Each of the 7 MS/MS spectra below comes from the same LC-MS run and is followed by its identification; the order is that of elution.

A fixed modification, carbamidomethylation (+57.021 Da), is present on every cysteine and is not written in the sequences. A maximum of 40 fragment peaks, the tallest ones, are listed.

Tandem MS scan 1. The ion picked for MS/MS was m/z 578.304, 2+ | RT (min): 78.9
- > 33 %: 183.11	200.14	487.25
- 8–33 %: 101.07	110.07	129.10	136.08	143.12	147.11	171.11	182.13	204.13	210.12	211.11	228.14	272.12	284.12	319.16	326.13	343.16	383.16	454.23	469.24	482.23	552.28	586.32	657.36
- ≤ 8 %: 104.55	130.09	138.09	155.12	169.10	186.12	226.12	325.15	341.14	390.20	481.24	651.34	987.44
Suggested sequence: QVDGVAVPADGK (prob. 99%)
Mods: none
Molecular formula: C49H82N14O18
Identified fragments:
| m/z | ion |
|---|---|
| 101.07 | a1 |
| 129.10 | y1-H2O |
| 130.09 | y1-NH3 |
| 143.12 | VA-CO internal |
| 147.11 | y1 |
| 169.10 | PA internal |
| 171.11 | VA internal |
| 186.12 | y2-H2O |
| 200.14 | a2 |
| 204.13 | y2 |
| 210.12 | b2-H2O |
| 211.11 | b2-NH3 |
| 228.14 | b2 |
| 272.12 | VDG internal |
| 284.12 | PAD internal |
| 319.16 | y3 |
| 325.15 | b3-H2O |
| 326.13 | b3-NH3 |
| 341.14 | PADG internal |
| 343.16 | b3 |
| 383.16 | b4-NH3 |
| 390.20 | y4 |
| 469.24 | y5-H2O |
| 481.24 | b5-H2O |
| 482.23 | b5-NH3 |
| 487.25 | y5 |
| 552.28 | b6-H2O |
| 586.32 | y6 |
| 651.34 | b7-H2O |
| 657.36 | y7 |

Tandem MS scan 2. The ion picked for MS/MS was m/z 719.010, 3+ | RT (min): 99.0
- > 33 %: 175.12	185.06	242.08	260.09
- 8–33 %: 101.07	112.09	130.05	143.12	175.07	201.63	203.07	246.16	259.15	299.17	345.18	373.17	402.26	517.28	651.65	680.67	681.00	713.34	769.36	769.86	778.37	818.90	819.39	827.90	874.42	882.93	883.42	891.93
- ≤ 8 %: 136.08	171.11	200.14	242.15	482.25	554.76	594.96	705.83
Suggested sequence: DSGLQVQYRPYSEDDARR (prob. 99%)
Mods: none
Molecular formula: C90H139N29O33
Identified fragments:
| m/z | ion |
|---|---|
| 101.07 | imm. Q |
| 112.09 | imm. R-NH3 |
| 136.08 | imm. Y |
| 143.12 | GL-CO internal |
| 171.11 | GL internal |
| 175.07 | a2 |
| 175.12 | y1 |
| 185.06 | b2-H2O |
| 201.63 | y3++ |
| 203.07 | b2 |
| 242.08 | b3-H2O |
| 242.15 | LQ internal |
| 259.15 | y4++ |
| 260.09 | b3 |
| 299.17 | GLQ internal |
| 345.18 | a4 |
| 373.17 | b4 |
| 402.26 | y3 |
| 517.28 | y4 |
| 554.76 | y9++ |
| 651.65 | y16+++ |
| 680.67 | y17+++ |
| 681.00 | y17+++ isotope |
| 705.83 | y11-NH3++ |
| 713.34 | p-NH3+++ |
| 769.36 | y12-H2O++ |
| 769.86 | y12-NH3++ |
| 778.37 | y12++ |
| 818.90 | y13-H2O++ |
| 819.39 | y13-NH3++ |
| 827.90 | y13++ |
| 882.93 | y14-H2O++ |
| 883.42 | y14-NH3++ |
| 891.93 | y14++ |

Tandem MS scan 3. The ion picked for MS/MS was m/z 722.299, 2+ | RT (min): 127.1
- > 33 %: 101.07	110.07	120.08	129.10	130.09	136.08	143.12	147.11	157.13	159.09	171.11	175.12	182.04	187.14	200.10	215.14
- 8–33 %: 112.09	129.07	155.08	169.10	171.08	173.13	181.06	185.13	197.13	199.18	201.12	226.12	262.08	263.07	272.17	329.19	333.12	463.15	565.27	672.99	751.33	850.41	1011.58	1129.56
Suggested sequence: DM(ox)EAMVADGGFER (prob. 95%)
Mods: oxidation on M2
Molecular formula: C58H90N16O23S2
Identified fragments:
| m/z | ion |
|---|---|
| 112.09 | imm. R-NH3 |
| 120.08 | imm. F |
| 175.12 | y1 |
| 263.07 | b2 |
| 463.15 | b4 |
| 565.27 | y5 |
| 751.33 | y7 |
| 850.41 | y8 |

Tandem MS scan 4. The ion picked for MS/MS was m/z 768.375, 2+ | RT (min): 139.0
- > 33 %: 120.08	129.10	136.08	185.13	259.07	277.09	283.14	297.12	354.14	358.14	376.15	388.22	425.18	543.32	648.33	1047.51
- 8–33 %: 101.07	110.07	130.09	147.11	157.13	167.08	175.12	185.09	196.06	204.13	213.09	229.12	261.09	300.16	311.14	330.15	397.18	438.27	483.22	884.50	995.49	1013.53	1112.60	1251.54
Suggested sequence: EM(ox)VLPGDNVSMTVK (prob. 90%)
Mods: oxidation on M2
Molecular formula: C64H110N16O23S2
Identified fragments:
| m/z | ion |
|---|---|
| 129.10 | y1-H2O |
| 130.09 | y1-NH3 |
| 147.11 | y1 |
| 213.09 | b2-CH4SO |
| 259.07 | b2-H2O |
| 277.09 | b2 |
| 358.14 | b3-H2O |
| 376.15 | b3 |
| 483.22 | PGDNV internal |
| 1047.51 | y10 |

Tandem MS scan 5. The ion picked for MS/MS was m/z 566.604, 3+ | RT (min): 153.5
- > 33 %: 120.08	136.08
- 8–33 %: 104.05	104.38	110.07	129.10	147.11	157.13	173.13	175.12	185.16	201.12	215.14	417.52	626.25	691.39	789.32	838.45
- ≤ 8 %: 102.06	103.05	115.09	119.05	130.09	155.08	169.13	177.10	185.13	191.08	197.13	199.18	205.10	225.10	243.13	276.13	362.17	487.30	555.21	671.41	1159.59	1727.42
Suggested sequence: SHGSADAYAFGFALQR (prob. 99%)
Mods: none
Molecular formula: C76H108N22O23
Identified fragments:
| m/z | ion |
|---|---|
| 110.07 | imm. H |
| 120.08 | imm. F |
| 136.08 | imm. Y |
| 157.13 | AL-CO internal |
| 175.12 | y1 |
| 177.10 | FG-CO internal |
| 185.13 | AL internal |
| 205.10 | FG internal |
| 225.10 | b2 |
| 276.13 | AFG internal |
| 487.30 | y4 |
| 555.21 | b6 |
| 626.25 | b7 |
| 691.39 | y6 |
| 789.32 | b8 |
| 838.45 | y7 |

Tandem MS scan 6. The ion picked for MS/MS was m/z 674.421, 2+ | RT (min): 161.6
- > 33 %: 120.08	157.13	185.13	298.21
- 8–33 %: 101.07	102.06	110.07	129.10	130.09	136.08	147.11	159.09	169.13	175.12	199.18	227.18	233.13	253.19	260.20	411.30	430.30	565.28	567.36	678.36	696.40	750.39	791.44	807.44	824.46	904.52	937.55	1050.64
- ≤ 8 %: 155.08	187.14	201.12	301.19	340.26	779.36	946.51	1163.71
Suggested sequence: ALLLLQEHGLIK (prob. 99%)
Mods: none
Molecular formula: C63H110N16O16
Identified fragments:
| m/z | ion |
|---|---|
| 101.07 | imm. Q |
| 102.06 | imm. E |
| 110.07 | imm. H |
| 129.10 | y1-H2O |
| 130.09 | y1-NH3 |
| 147.11 | y1 |
| 157.13 | a2 |
| 185.13 | b2 |
| 199.18 | LL-CO internal |
| 227.18 | LL internal |
| 260.20 | y2 |
| 298.21 | b3 |
| 340.26 | LLL internal |
| 411.30 | b4 |
| 430.30 | y4 |
| 567.36 | y5 |
| 696.40 | y6 |
| 807.44 | y7-NH3 |
| 824.46 | y7 |
| 937.55 | y8 |
| 1050.64 | y9 |
| 1163.71 | y10 |

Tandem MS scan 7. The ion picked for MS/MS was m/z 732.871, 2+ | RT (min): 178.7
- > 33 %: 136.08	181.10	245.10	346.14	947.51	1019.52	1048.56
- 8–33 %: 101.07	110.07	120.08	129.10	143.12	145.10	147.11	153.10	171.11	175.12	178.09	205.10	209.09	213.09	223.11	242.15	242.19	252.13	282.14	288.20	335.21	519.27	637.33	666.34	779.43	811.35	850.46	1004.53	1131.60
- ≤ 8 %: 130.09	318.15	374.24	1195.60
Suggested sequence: ATPM(ox)TPALFAAMAR (prob. 99%)
Mods: oxidation on M4
Molecular formula: C64H105N17O18S2
Identified fragments:
| m/z | ion |
|---|---|
| 120.08 | imm. F |
| 145.10 | a2 |
| 175.12 | y1 |
| 242.15 | a3 |
| 252.13 | b3-H2O |
| 346.14 | TPM(ox) internal |
| 519.27 | y5 |
| 666.34 | y6 |
| 779.43 | y7 |
| 850.46 | y8 |
| 947.51 | y9 |
| 1048.56 | y10 |
| 1131.60 | y11-CH4SO |
| 1195.60 | y11 |

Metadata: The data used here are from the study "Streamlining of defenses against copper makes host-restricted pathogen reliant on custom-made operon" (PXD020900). Sample organism: Bordetella bronchiseptica. The study examines how Bordetella species cope with copper excess. Bacteria grown in Stainer-Scholte medium with or without 2 mM CuSO4 were analysed by shotgun proteomics of soluble and insoluble fractions to find copper-induced proteins. Sample conditions: material: cells; medium: Stainer-Scholte medium. The digesting enzyme was trypsin. Instrument for these spectra: Q Exactive.